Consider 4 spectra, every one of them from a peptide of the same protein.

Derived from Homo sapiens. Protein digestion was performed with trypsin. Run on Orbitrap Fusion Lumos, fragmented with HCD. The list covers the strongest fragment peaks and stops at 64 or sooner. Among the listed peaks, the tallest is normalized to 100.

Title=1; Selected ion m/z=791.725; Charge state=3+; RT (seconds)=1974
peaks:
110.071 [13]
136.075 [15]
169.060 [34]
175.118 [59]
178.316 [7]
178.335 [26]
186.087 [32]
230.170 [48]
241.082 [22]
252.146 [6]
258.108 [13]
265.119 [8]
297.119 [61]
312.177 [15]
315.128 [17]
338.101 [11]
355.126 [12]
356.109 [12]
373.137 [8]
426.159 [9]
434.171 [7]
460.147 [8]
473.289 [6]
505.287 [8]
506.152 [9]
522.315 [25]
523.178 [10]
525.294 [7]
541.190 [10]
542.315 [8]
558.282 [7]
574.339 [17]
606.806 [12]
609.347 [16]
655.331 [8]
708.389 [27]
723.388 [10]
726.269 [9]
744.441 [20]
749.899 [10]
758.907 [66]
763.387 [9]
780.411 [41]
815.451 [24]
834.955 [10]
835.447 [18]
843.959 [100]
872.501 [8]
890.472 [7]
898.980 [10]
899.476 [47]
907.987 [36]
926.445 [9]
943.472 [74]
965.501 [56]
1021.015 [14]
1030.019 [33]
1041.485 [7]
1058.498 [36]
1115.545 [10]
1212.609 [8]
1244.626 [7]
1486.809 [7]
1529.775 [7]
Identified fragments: 175.12: y(1) +R, 312.18: y(2) +H, 522.32: y(4) +PL, 609.35: y(5) +S, 723.39: y(6) +N, 780.41: y(7) +G, 943.47: y(8) +Y, 1058.50: y(9) +D, 708.39: y(10)^2 +K[TMT6plex], 758.91: y(11)^2 +T, 815.45: y(12)^2 +L, 843.96: y(13)^2 +G, 907.99: y(14)^2 +Q, 965.50: y(15)^2 +D, 1030.02: y(16)^2 +E, 315.13: b(3) +EGQ, 505.29: y(4)-17, 763.39: y(7)-17, 749.90: y(11)-18^2, 834.96: y(13)-18^2, 835.45: y(13)-17^2, 898.98: y(14)-18^2, 899.48: y(14)-17^2, 1021.02: y(16)-18^2, 169.06: b(2)-18, 297.12: b(3)-18, 426.16: b(4)-18, 541.19: b(5)-18, 726.27: b(7)-18, 186.09: int. GQ, 258.11: int. QE, 355.13: int. QED-18, 373.14: int. QED, 473.29: int. K[TMT6plex]D, 574.34: int. TK[TMT6plex]D, 110.07: H immonium, 136.08: Y immonium, 230.17: intact tag
Potential peptides: {"EGQEDQGLTK[TMT6plex]DYGNSPLHR": "99%"}

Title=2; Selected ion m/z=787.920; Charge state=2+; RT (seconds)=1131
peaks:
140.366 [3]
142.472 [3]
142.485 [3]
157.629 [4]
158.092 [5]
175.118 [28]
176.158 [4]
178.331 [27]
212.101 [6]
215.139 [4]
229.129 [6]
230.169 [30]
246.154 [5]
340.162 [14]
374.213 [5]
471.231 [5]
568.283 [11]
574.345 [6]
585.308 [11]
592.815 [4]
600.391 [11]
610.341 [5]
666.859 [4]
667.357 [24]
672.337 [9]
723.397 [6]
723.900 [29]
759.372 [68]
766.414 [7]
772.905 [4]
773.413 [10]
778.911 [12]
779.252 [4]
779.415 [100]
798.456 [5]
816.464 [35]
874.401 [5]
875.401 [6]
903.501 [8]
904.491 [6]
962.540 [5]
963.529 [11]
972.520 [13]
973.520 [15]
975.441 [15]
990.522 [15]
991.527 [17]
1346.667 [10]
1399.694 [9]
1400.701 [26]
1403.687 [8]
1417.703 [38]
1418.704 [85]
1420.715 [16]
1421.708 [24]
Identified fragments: 175.12: y(1) +R, 246.15: y(2) +A, 374.21: y(3) +Q, 585.31: y(5) +PN, 672.34: y(6) +S, 759.37: y(7) +S, 874.40: y(8) +D, 975.44: y(9) +T, 666.86: y(10)^2 +K[TMT6plex], 723.40: y(11)^2 +L, 600.39: b(3) +ELK[TMT6plex], 816.46: b(5) +TD, 903.50: b(6) +S, 990.52: b(7) +S, 1400.70: b(11), 158.09: y(1)-17, 229.13: y(2)-17, 471.23: y(4)-17, 568.28: y(5)-17, 798.46: b(5)-18, 972.52: b(7)-18, 215.14: a(2), 778.91: precursor-18^2, 779.42: precursor-17^2, 212.10: int. PN, 340.16: int. PNQ, 230.17: intact tag, 875.40: y(8) isotope, 973.52: b(7)-18 isotope, 991.53: b(7) isotope
Potential peptides: {"ELK[TMT6plex]TDSSPNQAR": "99%"}

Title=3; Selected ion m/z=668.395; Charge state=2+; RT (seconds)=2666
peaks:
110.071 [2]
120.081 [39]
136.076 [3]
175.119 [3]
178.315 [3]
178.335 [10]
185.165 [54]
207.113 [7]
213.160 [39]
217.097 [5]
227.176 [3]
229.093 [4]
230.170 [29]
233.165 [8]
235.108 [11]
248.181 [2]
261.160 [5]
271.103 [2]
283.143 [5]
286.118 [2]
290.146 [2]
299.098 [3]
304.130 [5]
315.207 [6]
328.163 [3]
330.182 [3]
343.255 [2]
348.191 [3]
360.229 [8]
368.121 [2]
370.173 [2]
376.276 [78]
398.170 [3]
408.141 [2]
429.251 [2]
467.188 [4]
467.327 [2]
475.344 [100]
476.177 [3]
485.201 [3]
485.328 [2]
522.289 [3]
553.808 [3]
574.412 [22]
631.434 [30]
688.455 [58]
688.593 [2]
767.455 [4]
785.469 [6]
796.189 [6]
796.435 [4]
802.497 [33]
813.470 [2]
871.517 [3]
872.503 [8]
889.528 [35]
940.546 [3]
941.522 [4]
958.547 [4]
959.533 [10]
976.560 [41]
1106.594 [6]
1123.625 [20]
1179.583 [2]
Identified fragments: 376.28: y(1) +K[TMT6plex], 475.34: y(2) +V, 574.41: y(3) +V, 631.43: y(4) +G, 688.46: y(5) +G, 802.50: y(6) +N, 889.53: y(7) +S, 976.56: y(8) +S, 1123.63: y(9) +F, 213.16: b(2) +VL, 360.23: b(3) +F, 785.47: y(6)-17, 871.52: y(7)-18, 872.50: y(7)-17, 958.55: y(8)-18, 959.53: y(8)-17, 1106.59: y(9)-17, 553.81: y(9)-17^2, 429.25: b(4)-18, 185.17: a(2), 207.11: int. FS-28, 217.10: int. FS-18, 229.09: int. NGG, 233.17: int. LF-28, 235.11: int. FS, 261.16: int. LF, 328.16: int. NGGV, 330.18: int. LFS-18, 348.19: int. LFS, 120.08: F immonium, 230.17: intact tag
Potential peptides: {"VLFSSNGGVVK[TMT6plex]": "99%"}

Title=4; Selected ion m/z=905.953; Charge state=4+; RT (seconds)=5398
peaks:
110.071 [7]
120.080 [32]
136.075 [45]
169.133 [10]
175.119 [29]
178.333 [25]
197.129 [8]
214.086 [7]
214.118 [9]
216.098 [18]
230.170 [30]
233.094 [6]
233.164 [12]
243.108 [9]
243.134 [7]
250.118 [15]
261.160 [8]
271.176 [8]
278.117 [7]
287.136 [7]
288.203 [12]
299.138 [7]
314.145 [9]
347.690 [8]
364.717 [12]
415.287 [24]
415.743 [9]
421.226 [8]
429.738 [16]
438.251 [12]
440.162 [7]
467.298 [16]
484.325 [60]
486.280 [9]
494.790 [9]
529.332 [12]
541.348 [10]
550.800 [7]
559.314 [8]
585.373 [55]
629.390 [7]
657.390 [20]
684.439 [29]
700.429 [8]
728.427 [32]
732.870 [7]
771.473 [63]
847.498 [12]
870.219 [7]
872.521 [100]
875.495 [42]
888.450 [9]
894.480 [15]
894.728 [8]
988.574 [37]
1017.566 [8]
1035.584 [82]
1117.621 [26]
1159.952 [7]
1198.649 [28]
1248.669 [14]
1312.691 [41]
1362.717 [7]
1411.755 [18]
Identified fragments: 175.12: y(1) +R, 288.20: y(2) +L, 484.33: y(4) +PV, 585.37: y(5) +T, 684.44: y(6) +V, 771.47: y(7) +S, 872.52: y(8) +T, 1035.58: y(9) +Y, 1198.65: y(10) +Y, 1312.69: y(11) +N, 1411.76: y(12) +V, 415.29: b(2) +GK[TMT6plex], 529.33: b(3) +N, 657.39: b(4) +Q, 728.43: b(5) +A, 364.72: b(5)^2, 875.50: b(6) +F, 438.25: b(6)^2, 988.57: b(7) +I, 494.79: b(7)^2, 1117.62: b(8) +E, 559.31: b(8)^2, 1248.67: b(9) +M, 1362.72: b(10) +N, 271.18: y(2)-17, 467.30: y(4)-17, 1017.57: y(9)-18, 429.74: b(6)-17^2, 486.28: b(7)-17^2, 550.80: b(8)-17^2, 629.39: a(4), 700.43: a(5), 847.50: a(6), 169.13: int. PV-28, 197.13: int. PV, 214.12: int. VN, 216.10: int. NT, 233.09: int. TM, 233.16: int. FI-28, 243.11: int. NQ, 243.13: int. IE, 250.12: int. NY-28, 261.16: int. FI, 278.12: int. NY, 287.14: int. ANT, 314.15: int. NQA, 120.08: F immonium, 136.08: Y immonium, 230.17: intact tag
Potential peptides: {"GK[TMT6plex]NQAFIEMNTEEAANTMVNYYTSVTPVLR": "98%"}

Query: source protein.
Polypyrimidine tract-binding protein 1 (PTBP1, P26599).

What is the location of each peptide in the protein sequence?
GKNQAFIEMNTEEAANTMVNYYTSVTPVLR (93-122), ELKTDSSPNQAR (135-146), EGQEDQGLTKDYGNSPLHR (445-463), VLFSSNGGVVK (498-508).

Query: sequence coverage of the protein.
The protein has 557 residues and they cover 72 of them (13%).